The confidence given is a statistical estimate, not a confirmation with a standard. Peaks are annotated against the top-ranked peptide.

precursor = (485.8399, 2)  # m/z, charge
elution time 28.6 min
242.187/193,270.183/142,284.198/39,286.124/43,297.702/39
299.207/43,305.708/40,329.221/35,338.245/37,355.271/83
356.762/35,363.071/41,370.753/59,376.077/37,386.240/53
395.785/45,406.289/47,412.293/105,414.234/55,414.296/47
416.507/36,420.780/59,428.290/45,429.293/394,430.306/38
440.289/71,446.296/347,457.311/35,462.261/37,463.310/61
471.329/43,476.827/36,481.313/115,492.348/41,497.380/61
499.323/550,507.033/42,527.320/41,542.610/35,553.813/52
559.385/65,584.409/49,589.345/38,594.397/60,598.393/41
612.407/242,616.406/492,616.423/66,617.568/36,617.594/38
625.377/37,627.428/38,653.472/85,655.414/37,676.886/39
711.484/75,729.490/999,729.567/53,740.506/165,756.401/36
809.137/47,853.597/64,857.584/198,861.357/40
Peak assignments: 242.19 = b2, 284.20 = int LGL, 299.21 = int KLG, 329.22 = int LKS, 338.25 = b3-NH3, 355.27 = b3, 370.75 = b7 2+, 386.24 = int GLKS, 412.29 = b4, 420.78 = y8-NH3 2+, 428.29 = y4-H2O, 429.29 = y8 2+, 446.30 = y4, 476.83 = parent-H2O 2+, 559.39 = y5, 598.39 = y6-H2O, 616.41 = y6, 653.47 = b6, 711.48 = y7-H2O, 729.49 = y7, 740.51 = b7, 853.60 = b8, 857.58 = y8
Best hit: IKLGLKSLV
How sure: 99%
Mods: none
Molecular formula: C46H87N11O11
Monoisotopic mass: 969.6587 Da
Bonds covered: 8 of 8
Residues the ladder does not order: none

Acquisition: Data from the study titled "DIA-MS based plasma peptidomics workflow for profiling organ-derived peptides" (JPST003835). The origin of the sample is Mus musculus. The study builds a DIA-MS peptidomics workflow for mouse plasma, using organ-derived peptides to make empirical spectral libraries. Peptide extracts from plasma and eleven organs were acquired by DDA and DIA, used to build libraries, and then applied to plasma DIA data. Sample conditions: material: muscle; extract: endogenous peptide extract. No protease was added before measurement. The measurements were made on timsTOF HT.